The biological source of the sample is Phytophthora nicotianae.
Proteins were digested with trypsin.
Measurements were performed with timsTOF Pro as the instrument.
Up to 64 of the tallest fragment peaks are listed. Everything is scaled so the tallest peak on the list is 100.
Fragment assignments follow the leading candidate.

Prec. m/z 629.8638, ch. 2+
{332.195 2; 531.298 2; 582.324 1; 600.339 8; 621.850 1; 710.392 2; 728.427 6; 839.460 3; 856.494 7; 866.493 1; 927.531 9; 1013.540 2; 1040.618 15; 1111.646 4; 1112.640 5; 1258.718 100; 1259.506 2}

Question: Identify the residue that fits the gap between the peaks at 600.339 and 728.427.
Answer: Peak-to-peak difference 128.088; matches lysine (K), residue mass 128.095.

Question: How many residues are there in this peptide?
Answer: It has 11 residues.

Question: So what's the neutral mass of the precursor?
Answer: 1257.713 Da, from (m/z − 1.00728) × 2.

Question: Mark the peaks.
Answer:
mz,ion
600.339,y5+
728.427,y6+
856.494,y7+
927.531,y8+
1040.618,y9+
1111.646,y10+
332.195,b3+
531.298,b5+
1013.540,b9+
582.324,y5-H2O+
839.460,y7-NH3+
1258.718,parent+

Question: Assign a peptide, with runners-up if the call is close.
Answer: FALAQKPEQVK
Match confidence: 99%